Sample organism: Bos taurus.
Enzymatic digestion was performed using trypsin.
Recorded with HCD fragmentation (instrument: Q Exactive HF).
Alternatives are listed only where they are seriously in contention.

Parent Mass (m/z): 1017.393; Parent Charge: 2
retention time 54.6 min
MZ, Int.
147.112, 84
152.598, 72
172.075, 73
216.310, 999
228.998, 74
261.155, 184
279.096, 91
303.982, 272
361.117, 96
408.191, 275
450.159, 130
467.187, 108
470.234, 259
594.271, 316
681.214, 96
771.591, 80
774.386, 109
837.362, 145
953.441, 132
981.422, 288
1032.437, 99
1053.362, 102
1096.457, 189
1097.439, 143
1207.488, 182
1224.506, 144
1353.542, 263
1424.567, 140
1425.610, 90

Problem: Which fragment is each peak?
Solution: y1 147.112 | y2 261.155 | b2 279.096 | internal C[Carbamidomethyl]AE 361.117 | y3 408.191 | b4 450.159 | y4 594.271 | y6 837.362 | y8 981.422 | b9 1053.362 | y9 1096.457 | y10-NH3 1207.488 | y10 1224.506 | y11 1353.542 | y12 1424.567

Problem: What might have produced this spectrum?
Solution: YDGNC[Carbamidomethyl]AEQDGSGWWM[Oxidation]NK (prob. 99%)

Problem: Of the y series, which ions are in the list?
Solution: y1, y2, y3, y4, y6, y8, y9, y10, y11 and y12.

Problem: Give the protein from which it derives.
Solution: Fibrinogen gamma chain (FGG, F1MGU7), residues 346 to 362.

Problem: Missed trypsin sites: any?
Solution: Missed cleavages: none.